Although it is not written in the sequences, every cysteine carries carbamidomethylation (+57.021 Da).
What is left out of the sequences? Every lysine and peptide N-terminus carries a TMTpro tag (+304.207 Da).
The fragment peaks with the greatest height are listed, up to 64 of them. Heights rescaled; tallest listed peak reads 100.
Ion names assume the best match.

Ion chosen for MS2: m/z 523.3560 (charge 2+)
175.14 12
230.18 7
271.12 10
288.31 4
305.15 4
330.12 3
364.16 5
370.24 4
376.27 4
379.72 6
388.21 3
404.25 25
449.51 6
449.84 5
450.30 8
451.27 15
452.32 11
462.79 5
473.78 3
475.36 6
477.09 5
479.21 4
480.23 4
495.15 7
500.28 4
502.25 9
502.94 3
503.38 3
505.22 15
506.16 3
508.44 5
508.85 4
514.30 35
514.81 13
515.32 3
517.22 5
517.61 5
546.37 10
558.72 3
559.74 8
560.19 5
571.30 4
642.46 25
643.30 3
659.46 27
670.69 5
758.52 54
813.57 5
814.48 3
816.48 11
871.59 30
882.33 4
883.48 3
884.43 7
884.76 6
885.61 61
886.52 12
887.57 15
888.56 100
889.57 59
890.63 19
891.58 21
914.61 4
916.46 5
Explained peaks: {"175.14": "y_1", "288.31": "y_2", "500.28": "y_4", "642.46": "y_6", "404.25": "b_1", "475.36": "b_2", "546.37": "b_3", "659.46": "b_4", "758.52": "b_5", "871.59": "b_6", "271.12": "y_2-NH3", "370.24": "y_3-NH3", "376.27": "a_1", "514.30": "prec-H2O^2", "643.30": "y_6 iso1"}
Top candidate: VAALVLR
Probability: 85%
Competing matches: VAALVIR - 15%
The I/L forms fit the peaks equally well.
Bond coverage: 6 of 6
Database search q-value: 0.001
Precursor neutral mass: 1044.697 Da
Order not shown by the fragments: none

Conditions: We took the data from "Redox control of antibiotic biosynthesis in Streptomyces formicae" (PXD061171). In terms of species, the sample is from Streptomyces formicae. Recorded for this sample: material: whole-cell biomass; medium: SFM agar; time: 5 days growth. Digestion enzyme: trypsin. How were the spectra acquired? On Orbitrap Eclipse, using CID. MS2 resolution: low (0.5 m/z tolerance).